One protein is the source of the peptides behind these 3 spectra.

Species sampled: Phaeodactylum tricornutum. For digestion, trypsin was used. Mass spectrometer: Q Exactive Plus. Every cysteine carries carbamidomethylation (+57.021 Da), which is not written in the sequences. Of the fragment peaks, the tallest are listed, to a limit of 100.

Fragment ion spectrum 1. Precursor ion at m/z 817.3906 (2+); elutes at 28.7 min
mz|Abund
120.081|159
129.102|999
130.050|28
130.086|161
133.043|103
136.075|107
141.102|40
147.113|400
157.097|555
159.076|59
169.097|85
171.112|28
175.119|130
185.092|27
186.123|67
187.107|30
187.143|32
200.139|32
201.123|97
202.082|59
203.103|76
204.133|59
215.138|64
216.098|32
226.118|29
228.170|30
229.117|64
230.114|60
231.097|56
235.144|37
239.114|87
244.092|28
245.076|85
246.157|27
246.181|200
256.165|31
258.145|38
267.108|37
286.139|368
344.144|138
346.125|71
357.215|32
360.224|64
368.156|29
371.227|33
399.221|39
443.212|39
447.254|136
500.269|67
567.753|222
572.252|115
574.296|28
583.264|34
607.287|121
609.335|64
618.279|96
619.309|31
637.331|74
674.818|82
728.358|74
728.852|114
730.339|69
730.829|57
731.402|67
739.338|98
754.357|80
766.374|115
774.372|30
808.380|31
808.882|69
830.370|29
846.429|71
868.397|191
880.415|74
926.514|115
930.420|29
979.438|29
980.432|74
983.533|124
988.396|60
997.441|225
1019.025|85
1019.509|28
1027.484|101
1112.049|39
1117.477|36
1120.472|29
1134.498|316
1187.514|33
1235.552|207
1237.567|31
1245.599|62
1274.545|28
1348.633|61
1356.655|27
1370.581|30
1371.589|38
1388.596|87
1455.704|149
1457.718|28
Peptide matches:
#1 GVELTHENFCSNVK (90%)
Annotation:
- y1, 147.113
- y2, 246.181
- y3, 360.224
- y4, 447.254
- y5, 607.287
- y6, 754.357
- y7, 868.397
- y8, 997.441
- y9, 1134.498
- y9++, 567.753
- y10, 1235.552
- y10++, 618.279
- y11, 1348.633
- y11++, 674.818
- y12++, 739.338
- b2, 157.097
- b3, 286.139
- b4, 399.221
- b5, 500.269
- b6, 637.331
- b7, 766.374
- b8, 880.415
- b9, 1027.484
- b10, 1187.514
- b11, 1274.545
- b12, 1388.596
- y1-NH3, 130.086
- y2-H2O, 228.170
- y8-H2O, 979.438
- y9-NH3, 1117.477
- y12-H2O++, 730.339
- y12-NH3++, 730.829
- b12-H2O, 1370.581
- a2, 129.102
- a3, 258.145
- a4, 371.227
- a6, 609.335
- precursor-H2O++, 808.380
- LT-CO internal, 187.143
- VE-CO internal, 201.123
- SN internal, 202.082
- LT internal, 215.138
- EN-CO internal, 216.098
- VE internal, 229.117
- TH internal, 239.114
- EN internal, 244.092
- HE internal, 267.108
- THE internal, 368.156
- Imm-F, 120.081
- Imm-C(cam), 133.043
- b12-H2O iso1, 1371.589

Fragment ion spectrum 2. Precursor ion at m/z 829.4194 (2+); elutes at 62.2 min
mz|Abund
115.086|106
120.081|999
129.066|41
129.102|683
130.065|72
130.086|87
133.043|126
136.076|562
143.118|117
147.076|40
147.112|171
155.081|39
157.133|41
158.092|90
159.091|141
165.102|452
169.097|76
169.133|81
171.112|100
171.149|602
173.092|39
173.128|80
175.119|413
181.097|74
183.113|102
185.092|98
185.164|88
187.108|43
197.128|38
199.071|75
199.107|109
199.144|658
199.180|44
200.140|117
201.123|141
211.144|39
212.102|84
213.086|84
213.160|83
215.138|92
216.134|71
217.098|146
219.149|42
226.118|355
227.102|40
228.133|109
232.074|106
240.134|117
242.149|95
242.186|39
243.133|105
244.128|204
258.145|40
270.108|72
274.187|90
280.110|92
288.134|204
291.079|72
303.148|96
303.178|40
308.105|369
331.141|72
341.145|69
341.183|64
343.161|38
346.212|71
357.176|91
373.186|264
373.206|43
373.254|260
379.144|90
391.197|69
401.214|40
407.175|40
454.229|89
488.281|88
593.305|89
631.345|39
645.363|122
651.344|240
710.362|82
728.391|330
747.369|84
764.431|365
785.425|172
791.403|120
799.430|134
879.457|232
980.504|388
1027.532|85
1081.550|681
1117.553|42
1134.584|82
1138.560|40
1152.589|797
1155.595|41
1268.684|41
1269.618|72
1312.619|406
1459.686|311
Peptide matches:
#1 VVFCATTDIYDVVR (99%)
Annotation:
- y1, 175.119
- y2, 274.187
- y3, 373.254
- y4, 488.281
- y5, 651.344
- y6, 764.431
- y7, 879.457
- y8, 980.504
- y9, 1081.550
- y10, 1152.589
- y11, 1312.619
- y12, 1459.686
- b2, 199.144
- b3, 346.212
- y1-NH3, 158.092
- y10-H2O, 1134.584
- a2, 171.149
- AT-H2O internal, 155.081
- AT internal, 173.092
- CA internal, 232.074
- FC-CO internal, 280.110
- FC internal, 308.105
- FCA internal, 379.144
- VFC internal, 407.175
- Imm-F, 120.081
- Imm-C(cam), 133.043
- Imm-Y, 136.076

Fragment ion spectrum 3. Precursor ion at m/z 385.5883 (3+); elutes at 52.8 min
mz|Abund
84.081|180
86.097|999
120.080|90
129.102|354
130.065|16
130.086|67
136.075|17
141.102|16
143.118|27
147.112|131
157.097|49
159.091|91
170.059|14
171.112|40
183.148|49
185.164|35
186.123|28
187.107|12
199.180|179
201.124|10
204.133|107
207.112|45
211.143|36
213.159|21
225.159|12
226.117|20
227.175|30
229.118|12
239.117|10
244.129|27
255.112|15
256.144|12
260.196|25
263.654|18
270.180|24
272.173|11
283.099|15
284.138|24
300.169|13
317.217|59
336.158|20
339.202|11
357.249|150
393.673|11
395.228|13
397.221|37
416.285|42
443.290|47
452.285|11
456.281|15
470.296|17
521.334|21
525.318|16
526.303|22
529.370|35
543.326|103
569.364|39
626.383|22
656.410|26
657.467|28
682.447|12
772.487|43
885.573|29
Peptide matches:
#1 LGVLDKLVLGK (99%)
Annotation:
- y1, 147.112
- y2, 204.133
- y3, 317.217
- y4, 416.285
- y5, 529.370
- y6, 657.467
- y7, 772.487
- y8, 885.573
- y8++, 443.290
- y10++, 521.334
- b2, 171.112
- b3, 270.180
- b6, 626.383
- y1-H2O, 129.102
- y1-NH3, 130.086
- y2-H2O, 186.123
- y2-NH3, 187.107
- a2, 143.118
- GV internal, 157.097
- VL-CO internal, 185.164
- LD-CO internal, 201.124
- VL internal, 213.159
- LD internal, 229.118
- DK internal, 244.129
- VLDK internal, 456.281
- LDKL internal, 470.296
- Imm-K-NH3, 84.081
- Imm-L/I, 86.097

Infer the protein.
Long-chain acyl-CoA synthetase 3 (U5TRJ3).

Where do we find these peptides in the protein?
VVFCATTDIYDVVR (190-203), GVELTHENFCSNVK (268-281), LGVLDKLVLGK (405-415).

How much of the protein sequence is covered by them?
The covered part amounts to 39 of 702 residues (6%).